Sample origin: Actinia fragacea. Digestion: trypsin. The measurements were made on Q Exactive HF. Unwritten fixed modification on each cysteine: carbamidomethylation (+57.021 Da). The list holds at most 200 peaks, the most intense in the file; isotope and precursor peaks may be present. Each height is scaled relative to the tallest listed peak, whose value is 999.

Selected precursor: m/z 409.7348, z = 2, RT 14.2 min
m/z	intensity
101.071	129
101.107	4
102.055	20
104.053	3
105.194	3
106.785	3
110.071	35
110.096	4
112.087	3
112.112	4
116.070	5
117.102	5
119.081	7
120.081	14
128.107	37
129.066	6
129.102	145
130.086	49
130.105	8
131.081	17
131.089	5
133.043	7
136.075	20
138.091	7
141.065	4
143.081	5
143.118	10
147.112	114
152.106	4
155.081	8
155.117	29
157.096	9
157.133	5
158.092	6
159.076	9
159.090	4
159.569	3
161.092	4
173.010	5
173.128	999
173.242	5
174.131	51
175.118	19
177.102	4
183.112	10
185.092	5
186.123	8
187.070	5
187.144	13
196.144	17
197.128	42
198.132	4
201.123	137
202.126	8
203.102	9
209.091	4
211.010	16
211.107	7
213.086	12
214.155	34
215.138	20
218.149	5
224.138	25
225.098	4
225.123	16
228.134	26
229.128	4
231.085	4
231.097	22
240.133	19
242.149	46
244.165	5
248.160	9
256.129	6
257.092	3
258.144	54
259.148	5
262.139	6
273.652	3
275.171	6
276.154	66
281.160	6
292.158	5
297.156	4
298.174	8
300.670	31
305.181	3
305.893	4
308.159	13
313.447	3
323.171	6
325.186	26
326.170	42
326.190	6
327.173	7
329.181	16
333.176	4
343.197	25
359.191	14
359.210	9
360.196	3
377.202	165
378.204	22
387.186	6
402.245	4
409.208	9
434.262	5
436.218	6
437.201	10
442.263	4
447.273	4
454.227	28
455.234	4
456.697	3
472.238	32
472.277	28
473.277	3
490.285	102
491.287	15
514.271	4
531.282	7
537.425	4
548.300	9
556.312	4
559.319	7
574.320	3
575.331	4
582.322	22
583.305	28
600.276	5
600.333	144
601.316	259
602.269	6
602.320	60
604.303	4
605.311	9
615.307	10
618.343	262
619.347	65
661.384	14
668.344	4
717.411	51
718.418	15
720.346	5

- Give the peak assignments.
  147.11 -> y1; 276.15 -> y2; 377.20 -> y3; 490.29 -> y4; 618.34 -> y5; 717.41 -> y6; 359.21 -> y6++; 201.12 -> b2; 329.18 -> b3; 442.26 -> b4; 129.10 -> y1-H2O; 130.09 -> y1-NH3; 258.14 -> y2-H2O; 359.19 -> y3-H2O; 472.28 -> y4-H2O; 600.33 -> y5-H2O; 601.32 -> y5-NH3; 300.67 -> y5-H2O++; 183.11 -> b2-H2O; 173.13 -> a2; 187.14 -> int. LT-CO; 197.13 -> int. LT-H2O; 203.10 -> int. TE-CO; 213.09 -> int. TE-H2O; 214.16 -> int. QL-CO; 215.14 -> int. LT; 228.13 -> int. VQ; 231.10 -> int. TE; 242.15 -> int. QL; 325.19 -> int. QLT-H2O; 343.20 -> int. QLT; 472.24 -> int. QLTE; 101.07 -> immonium Q; 101.11 -> immonium K; 102.06 -> immonium E; 130.11 -> y1-H2O isotope; 131.09 -> y1-NH3 isotope; 174.13 -> a2 isotope; 198.13 -> int. LT-H2O isotope; 202.13 -> b2 isotope; 259.15 -> y2-H2O isotope; 326.19 -> int. QLT-H2O isotope; 360.20 -> y3-H2O isotope; 378.20 -> y3 isotope; 473.28 -> y4-H2O isotope; 491.29 -> y4 isotope; 602.32 -> y5-NH3 isotope; 619.35 -> y5 isotope; 718.42 -> y6 isotope

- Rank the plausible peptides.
  1. TVQLTEK (very high)

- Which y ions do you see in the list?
  y1, y2, y3, y4, y5 and y6.

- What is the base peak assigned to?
  m/z 173.128 is assigned as a2, that is, the first 2 residues (TV), charge 1+, minus CO.

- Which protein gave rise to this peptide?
  Gelsolin-like protein 1 isoform X1 (LOC116300252, A0A6P8IE70, Actinia tenebrosa), residues 178 to 184.

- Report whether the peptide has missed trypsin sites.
  It has none.